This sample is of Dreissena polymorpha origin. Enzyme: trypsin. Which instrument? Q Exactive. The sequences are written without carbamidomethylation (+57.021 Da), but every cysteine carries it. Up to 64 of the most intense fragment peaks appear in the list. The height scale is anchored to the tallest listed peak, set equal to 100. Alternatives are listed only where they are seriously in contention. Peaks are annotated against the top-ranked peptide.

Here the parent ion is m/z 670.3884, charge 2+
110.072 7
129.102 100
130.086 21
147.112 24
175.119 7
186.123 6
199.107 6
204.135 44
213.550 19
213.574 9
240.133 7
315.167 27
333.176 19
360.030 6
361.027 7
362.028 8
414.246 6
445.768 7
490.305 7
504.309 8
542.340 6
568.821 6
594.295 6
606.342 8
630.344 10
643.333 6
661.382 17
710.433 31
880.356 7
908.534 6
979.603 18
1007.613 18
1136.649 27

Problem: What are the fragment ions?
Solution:
- 147.112: y1 +K
- 204.135: y2 +G
- 333.176: y3 +E
- 630.344: y6 +PTV
- 414.246: b4
- 542.340: b5 +K
- 710.433: b7 +PA
- 908.534: b9 +PT
- 1007.613: b10 +V
- 504.309: b10++
- 1136.649: b11 +E
- 568.821: b11++
- 129.102: y1-H2O
- 130.086: y1-NH3
- 186.123: y2-H2O
- 315.167: y3-H2O
- 240.133: b3-H2O
- 445.768: b9-H2O++
- 979.603: a10
- 661.382: parent-H2O++
- 199.107: internal PT

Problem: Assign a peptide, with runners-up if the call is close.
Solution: SGIRKPAPTVEGK
Assignment confidence: secure

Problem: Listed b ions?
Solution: b4, b5, b7, b9, b10 and b11.

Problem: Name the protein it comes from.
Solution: Vinculin (DPMN_012852, A0A9D4N7T8), residues 357 to 369.